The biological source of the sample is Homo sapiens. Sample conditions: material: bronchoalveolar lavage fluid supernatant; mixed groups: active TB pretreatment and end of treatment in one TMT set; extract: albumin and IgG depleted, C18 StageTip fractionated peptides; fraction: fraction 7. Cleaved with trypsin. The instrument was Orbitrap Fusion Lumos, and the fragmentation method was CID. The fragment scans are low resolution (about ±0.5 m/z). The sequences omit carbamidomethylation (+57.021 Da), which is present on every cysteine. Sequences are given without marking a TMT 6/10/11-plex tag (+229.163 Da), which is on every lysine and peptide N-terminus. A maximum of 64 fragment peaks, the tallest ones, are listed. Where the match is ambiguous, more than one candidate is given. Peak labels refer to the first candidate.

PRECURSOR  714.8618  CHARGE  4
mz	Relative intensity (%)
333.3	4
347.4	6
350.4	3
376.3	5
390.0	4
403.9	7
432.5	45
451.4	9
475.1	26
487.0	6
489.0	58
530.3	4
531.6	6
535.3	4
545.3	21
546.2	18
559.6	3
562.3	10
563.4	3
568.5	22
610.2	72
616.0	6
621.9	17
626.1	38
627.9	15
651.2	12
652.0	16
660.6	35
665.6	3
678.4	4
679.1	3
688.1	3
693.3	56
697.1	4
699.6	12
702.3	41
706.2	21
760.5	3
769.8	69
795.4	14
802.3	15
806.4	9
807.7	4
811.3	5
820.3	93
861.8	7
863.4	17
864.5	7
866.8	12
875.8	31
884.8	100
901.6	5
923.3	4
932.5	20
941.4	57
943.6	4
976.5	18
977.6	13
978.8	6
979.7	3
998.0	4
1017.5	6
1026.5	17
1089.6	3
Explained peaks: {"y1+": 376.3, "b5++": 432.5, "y6++": 451.4, "b6++": 489.0, "b2+": 530.3, "b7++ or y3-NH3+": 545.3, "y3+": 562.3, "y3+ isotope": 563.4, "y8++": 568.5, "b8++": 610.2, "y9++": 626.1, "y14+++": 627.9, "b9++": 660.6, "b3+": 693.3, "y4+": 699.6, "y11++": 769.8, "b4+": 806.4, "y12++": 820.3, "b5+": 863.4, "b5+ isotope": 864.5, "y13++": 884.8, "y14++": 941.4, "b6+": 976.5, "b6+ isotope": 977.6, "b7+": 1089.6}
Top hit: HYYIGIIETTWDYASDHGEK
Posterior probability: 99%
Modifications: only the fixed ones; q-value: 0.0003; Protein match: Ceruloplasmin (CP, P00450); Location: 23-42; Stretches of unproven order: H1-Y2, T10-W11, Y13-A14, S15-D16, G18-E19